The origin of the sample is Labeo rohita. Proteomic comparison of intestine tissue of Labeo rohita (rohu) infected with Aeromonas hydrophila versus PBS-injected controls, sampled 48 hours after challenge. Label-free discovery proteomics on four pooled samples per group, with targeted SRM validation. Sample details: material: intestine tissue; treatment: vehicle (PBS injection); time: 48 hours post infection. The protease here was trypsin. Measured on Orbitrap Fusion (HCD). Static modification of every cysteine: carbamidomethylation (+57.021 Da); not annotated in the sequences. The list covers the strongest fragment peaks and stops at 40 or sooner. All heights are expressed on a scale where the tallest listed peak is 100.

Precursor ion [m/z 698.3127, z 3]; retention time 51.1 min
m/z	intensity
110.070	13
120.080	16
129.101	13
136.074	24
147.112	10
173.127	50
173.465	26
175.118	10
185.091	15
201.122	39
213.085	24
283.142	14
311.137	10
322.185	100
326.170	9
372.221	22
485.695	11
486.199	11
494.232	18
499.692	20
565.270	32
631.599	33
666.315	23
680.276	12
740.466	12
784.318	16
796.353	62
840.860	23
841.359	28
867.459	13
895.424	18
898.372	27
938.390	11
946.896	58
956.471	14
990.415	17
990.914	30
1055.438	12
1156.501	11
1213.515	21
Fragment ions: none
Putative peptide: unidentified
Observed mass: 2091.916 Da